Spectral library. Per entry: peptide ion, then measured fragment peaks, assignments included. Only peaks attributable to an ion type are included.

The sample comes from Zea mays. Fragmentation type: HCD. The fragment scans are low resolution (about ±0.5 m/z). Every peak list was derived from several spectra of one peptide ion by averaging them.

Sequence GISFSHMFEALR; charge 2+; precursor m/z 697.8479
143.0	72	a2
157.1	12	y1-H2O
171.1	32	b2
175.2	52	y1
240.2	20	b3-H2O
258.2	23	b3
359.2	26	y3
452.3	52	y7(2+)
488.4	24	y4
496.0	36	y8(2+)
569.4	27	y9(2+)
601.4	13	a6
611.4	12	b6-H2O
613.1	91	y10(2+)
629.3	14	b6
635.4	79	y5
636.4	22	y5 13C
688.9	14	prec-H2O(2+)
760.5	15	b7
766.5	100	y6
767.5	33	y6 13C
903.5	78	y7
904.5	24	y7 13C
990.6	94	y8
991.6	29	y8 13C
1137.7	25	y9
1224.6	44	y10
1225.6	18	y10 13C
Estimated probability: 99%